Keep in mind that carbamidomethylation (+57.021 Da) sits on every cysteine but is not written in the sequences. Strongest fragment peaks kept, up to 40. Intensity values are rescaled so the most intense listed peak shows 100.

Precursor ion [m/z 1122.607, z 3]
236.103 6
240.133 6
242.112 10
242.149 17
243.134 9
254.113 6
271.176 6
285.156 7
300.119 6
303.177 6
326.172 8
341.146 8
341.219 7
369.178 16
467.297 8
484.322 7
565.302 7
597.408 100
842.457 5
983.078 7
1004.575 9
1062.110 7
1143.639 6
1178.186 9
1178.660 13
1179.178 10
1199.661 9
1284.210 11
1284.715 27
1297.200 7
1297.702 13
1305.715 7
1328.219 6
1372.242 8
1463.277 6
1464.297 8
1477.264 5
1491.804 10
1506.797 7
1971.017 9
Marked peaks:
y4 484.322
y5 597.408
y18++ 983.078
y21++ 1178.186
y23++ 1284.210
y27++ 1463.277
y28++ 1491.804
y2-NH3 271.176
y4-NH3 467.297
b2-NH3 254.113
int(GPS) 242.112
int(NIG) 285.156
int(SPD) 300.119
int(PDI) 326.172
int(NPE) 341.146
y23++ 13C 1284.715
Call: [Carbamyl]-LNIGPSSSPDIYNPEAGRIKTVTSLDLPVLR, 20%; LNIGPSSSPDIYNPEAGRIK[Carbamyl]TVTSLDLPVLR, 5%
Neutral mass: 3364.799 Da

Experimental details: Cleavage enzyme: trypsin. Fragmentation used: HCD.